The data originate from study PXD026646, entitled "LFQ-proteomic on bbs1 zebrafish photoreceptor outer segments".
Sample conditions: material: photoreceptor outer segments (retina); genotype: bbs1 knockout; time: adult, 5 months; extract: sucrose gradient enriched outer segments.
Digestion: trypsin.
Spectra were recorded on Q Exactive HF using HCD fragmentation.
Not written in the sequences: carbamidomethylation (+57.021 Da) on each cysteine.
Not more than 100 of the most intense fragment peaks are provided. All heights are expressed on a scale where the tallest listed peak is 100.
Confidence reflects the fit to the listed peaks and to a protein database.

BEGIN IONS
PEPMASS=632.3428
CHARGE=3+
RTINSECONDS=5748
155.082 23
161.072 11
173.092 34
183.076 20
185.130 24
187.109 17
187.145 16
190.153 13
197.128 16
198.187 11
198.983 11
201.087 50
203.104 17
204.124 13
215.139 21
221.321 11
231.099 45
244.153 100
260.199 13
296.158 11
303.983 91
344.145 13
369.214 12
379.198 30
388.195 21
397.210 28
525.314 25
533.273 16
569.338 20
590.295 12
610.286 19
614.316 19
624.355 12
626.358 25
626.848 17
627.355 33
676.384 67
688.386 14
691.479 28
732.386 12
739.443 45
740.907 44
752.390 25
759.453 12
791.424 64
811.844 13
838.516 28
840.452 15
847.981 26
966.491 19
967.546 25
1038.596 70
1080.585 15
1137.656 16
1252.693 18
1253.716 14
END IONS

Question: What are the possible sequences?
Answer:
1. EALTEVDVAEVLTHQLK (0.99)

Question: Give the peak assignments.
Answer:
* 260.199 = y2
* 525.314 = y4
* 626.358 = y5
* 739.443 = y6
* 838.516 = y7
* 967.546 = y8
* 1038.596 = y9
* 1137.656 = y10
* 569.338 = y10²⁺
* 1252.693 = y11
* 626.848 = y11²⁺
* 676.384 = y12²⁺
* 740.907 = y13²⁺
* 791.424 = y14²⁺
* 847.981 = y15²⁺
* 201.087 = b2
* 732.386 = y13-NH3²⁺
* 183.076 = b2-H2O
* 296.158 = b3-H2O
* 397.210 = b4-H2O
* 173.092 = a2
* 185.130 = int AL
* 187.145 = int LT-CO
* 197.128 = int LT-H2O
* 203.104 = int TE-CO
* 215.139 = int LT
* 231.099 = int TE
* 344.145 = int EVD

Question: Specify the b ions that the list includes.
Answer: b2.

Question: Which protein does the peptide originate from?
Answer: Rap1 GTPase-GDP dissociation stimulator 1-B (si:dkey-191g9.5, A0ACD6B6S8), residues 170 to 186.

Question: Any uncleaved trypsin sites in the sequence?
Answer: No.

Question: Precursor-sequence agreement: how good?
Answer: Since the calculated m/z is 632.3422, the error works out to +1.0 ppm.